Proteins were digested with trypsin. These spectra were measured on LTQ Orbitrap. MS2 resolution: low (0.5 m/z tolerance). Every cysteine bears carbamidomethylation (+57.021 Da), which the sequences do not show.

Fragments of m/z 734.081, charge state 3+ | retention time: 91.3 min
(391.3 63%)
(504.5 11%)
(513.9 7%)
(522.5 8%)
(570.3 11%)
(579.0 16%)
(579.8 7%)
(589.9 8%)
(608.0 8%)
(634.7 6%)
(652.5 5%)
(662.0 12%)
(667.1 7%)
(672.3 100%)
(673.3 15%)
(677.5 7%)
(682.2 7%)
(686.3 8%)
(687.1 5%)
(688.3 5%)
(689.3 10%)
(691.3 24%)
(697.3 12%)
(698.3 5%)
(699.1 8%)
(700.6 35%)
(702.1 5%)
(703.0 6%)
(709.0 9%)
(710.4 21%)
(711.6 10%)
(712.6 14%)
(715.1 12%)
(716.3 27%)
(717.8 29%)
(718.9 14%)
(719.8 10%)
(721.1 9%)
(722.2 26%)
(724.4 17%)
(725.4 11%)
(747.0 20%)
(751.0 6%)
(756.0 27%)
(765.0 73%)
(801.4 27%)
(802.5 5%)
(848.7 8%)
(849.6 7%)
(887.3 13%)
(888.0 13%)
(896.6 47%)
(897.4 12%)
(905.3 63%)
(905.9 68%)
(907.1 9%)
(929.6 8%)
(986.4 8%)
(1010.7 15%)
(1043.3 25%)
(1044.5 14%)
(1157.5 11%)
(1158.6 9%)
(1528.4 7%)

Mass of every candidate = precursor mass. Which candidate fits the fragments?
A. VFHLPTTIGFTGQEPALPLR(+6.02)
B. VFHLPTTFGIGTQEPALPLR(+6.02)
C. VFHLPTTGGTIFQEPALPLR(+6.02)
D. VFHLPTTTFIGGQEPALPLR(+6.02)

D
Matched b and y ion counts: 14 for A, 12 for B, 12 for C and 20 for D.

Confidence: high, 99%
Marked peaks: 391.3 (y3), 522.5 (y10++ or b9++), 579.8 (b10++), 608.0 (b11++), 652.5 (y12++), 672.3 (y6), 673.3 (y6 13C), 691.3 (b13-H2O++), 700.6 (b13++), 703.0 (y13++), 756.0 (b14-H2O++), 765.0 (b14++), 801.4 (y7), 802.5 (y7 13C), 848.7 (b16++), 896.6 (b17-H2O++), 905.9 (b17++), 929.6 (y8), 986.4 (y9), 1010.7 (b19++), 1043.3 (y10), 1157.5 (b10), 1158.6 (b10 13C)